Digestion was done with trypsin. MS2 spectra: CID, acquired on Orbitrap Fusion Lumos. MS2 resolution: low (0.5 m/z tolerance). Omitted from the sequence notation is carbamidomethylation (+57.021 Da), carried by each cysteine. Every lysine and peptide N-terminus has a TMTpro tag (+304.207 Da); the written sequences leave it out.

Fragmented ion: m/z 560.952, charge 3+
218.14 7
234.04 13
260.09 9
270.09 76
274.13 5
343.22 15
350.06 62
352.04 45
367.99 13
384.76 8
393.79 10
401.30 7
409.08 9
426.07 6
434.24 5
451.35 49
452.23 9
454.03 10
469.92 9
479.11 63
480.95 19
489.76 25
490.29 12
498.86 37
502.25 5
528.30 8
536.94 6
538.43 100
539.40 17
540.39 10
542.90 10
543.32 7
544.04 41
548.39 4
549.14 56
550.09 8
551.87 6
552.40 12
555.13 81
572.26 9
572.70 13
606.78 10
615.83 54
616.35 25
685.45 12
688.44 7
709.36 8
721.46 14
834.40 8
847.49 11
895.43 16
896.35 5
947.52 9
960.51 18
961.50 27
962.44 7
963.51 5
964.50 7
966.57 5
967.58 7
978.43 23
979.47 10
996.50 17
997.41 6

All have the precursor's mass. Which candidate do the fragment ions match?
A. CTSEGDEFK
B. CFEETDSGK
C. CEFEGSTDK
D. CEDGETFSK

Answer: D
In terms of matched b and y ions, the counts are 1 for A, 1 for B, 2 for C and 10 for D.

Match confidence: 99%
Ion assignments: y2 2+ 270.09, y3 2+ 343.22, y4 2+ 393.79, y1 451.35, y1 13C 452.23, b6-H2O 2+ 489.76, b6 2+ 498.86, y2 538.43, y2 13C 539.40, y7 2+ 544.04, precursor-H2O 3+ 555.13, b7 2+ 572.70, b8-H2O 2+ 606.78, b8 2+ 615.83, y3 685.45, b3 709.36, b5 895.43, b5 13C 896.35, b6-H2O 978.43, b6-H2O 13C 979.47, b6 996.50, b6 13C 997.41